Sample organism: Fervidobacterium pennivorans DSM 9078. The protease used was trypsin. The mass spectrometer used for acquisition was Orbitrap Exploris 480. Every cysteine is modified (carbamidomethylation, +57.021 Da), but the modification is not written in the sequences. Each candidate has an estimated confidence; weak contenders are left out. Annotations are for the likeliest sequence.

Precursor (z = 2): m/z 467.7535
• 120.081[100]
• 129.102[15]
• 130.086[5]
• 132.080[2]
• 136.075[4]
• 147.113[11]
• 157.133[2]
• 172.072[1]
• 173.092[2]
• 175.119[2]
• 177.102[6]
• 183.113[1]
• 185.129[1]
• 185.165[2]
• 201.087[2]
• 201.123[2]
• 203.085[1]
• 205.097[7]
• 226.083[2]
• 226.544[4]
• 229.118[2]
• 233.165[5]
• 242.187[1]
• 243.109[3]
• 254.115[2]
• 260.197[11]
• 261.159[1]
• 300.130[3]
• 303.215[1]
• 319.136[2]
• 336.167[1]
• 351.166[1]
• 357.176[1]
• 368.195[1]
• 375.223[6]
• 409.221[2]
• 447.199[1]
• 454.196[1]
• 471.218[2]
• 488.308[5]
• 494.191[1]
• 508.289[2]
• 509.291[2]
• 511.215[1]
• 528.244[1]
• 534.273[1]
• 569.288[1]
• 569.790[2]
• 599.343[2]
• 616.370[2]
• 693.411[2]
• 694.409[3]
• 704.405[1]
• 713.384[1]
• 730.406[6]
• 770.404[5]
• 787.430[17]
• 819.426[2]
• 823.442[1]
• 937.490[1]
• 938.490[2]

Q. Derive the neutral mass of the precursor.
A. A neutral mass of 933.492 Da follows from (m/z − 1.00728) × 2.

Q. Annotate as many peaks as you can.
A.
147.113  y1
260.197  y2
375.223  y3
488.308  y4
616.370  y5
730.406  y6
787.430  y7
205.097  b2
319.136  b3
447.199  b4
129.102  y1-H2O
130.086  y1-NH3
242.187  y2-H2O
599.343  y5-NH3
713.384  y6-NH3
770.404  y7-NH3
177.102  a2
172.072  int GN
201.123  int LD-CO
229.118  int LD
243.109  int NQ
300.130  int GNQ
357.176  int QLD
471.218  int NQLD
120.081  Imm-F

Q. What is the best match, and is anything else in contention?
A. FGNQLDLK
Certainty: 0.99

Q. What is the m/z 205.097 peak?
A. The peak at m/z 205.097 comes from b2, that is, the first 2 residues (FG), charge 1+.

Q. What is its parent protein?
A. Oxidoreductase, aryl-alcohol dehydrogenase like protein (Ferpe_1012, H9UC78), residues 24 to 31.

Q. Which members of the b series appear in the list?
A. b2, b3 and b4.